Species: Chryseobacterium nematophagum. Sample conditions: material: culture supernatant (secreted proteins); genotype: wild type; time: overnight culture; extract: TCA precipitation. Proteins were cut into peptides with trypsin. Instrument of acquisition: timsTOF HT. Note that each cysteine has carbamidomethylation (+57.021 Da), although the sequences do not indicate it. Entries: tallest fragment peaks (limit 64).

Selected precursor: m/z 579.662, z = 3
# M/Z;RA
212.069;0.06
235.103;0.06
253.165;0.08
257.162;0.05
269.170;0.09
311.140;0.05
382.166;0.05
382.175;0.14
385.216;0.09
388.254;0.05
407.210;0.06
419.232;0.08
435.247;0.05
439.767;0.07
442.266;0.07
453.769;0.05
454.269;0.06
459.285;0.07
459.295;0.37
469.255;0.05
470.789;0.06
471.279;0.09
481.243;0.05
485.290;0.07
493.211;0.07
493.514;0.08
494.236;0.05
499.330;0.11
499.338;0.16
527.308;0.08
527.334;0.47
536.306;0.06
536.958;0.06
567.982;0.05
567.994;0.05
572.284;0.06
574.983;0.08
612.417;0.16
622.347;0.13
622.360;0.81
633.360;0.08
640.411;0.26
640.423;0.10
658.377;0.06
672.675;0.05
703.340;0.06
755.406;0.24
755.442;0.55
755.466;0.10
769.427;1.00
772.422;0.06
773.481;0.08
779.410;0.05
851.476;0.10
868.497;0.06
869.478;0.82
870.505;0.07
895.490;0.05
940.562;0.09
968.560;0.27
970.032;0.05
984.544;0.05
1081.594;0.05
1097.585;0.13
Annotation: {"y3 +IQK": 388.254, "y4 +A": 459.295, "y5 +Y": 622.360, "y6 +F": 769.427, "y6++": 385.216, "y7 +V": 868.497, "b5": 527.334, "b6 +I": 640.411, "b7 +D": 755.442, "b8 +N": 869.478, "b8++": 435.247, "b9 +V": 968.560, "y2-H2O": 257.162, "y4-NH3": 442.266, "b2-NH3": 253.165, "b8-H2O": 851.476, "a5": 499.338, "a6": 612.417, "a9": 940.562, "int. FY": 311.140, "int. FYA": 382.175, "int. VFYA": 481.243}
Interpretation: LRVSAIDNVFYAIQK (0.99)
Mods: none; Intensity explained: 65%; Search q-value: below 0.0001; Observed mass: 1735.964 Da